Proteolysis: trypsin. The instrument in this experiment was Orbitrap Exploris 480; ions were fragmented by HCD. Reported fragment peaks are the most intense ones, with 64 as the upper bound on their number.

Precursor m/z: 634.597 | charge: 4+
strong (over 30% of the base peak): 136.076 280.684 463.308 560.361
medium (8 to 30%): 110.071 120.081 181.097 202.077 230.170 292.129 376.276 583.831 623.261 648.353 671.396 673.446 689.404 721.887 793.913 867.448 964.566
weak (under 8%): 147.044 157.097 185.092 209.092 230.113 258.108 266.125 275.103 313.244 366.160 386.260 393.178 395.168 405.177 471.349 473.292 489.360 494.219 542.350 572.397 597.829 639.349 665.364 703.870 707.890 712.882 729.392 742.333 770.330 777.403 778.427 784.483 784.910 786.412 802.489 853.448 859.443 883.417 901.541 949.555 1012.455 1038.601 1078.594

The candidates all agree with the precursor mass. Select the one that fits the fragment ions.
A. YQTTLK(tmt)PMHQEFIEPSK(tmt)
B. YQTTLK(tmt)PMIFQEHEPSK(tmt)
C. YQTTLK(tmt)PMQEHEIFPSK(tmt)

Option A. Matched b and y ions: 16 for A, 10 for B and 11 for C.

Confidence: very high
Labelled peaks: 560.36 [y3] | 136.08 [Imm-Y] | 463.31 [y2] | 280.68 [y3++] | 376.28 [y1] | 230.17 [cleaved tag] | 292.13 [b2] | 689.40 [y4] | 793.91 [b11++] | 673.45 [internal-TTLK(tmt)] | 110.07 [Imm-H] | 964.57 [b6] | 867.45 [b12++] | 671.40 [y4-H2O] | 120.08 [Imm-F] | 623.26 [internal-PMHQE] | 275.10 [b2-NH3] | 770.33 [internal-PMHQEF] | 729.39 [b10++] | 572.40 [internal-TLK(tmt)] | 802.49 [y5] | 266.13 [internal-HQ] | 542.35 [y3-H2O] | 665.36 [b9++] | 366.16 [internal-PMH] | 471.35 [internal-LK(tmt)] | 949.56 [y6] | 494.22 [internal-PMHQ] | 405.18 [internal-QEF] | 258.11 [internal-QE] | 784.48 [y5-H2O] | 777.40 [y11-H2O++] | 230.11 [internal-QT] | 185.09 [internal-PS] | 786.41 [y11++] | 395.17 [internal-HQE] | 784.91 [b11-H2O++] | 157.10 [internal-PS-CO] | 393.18 [b3] | 1078.59 [y7]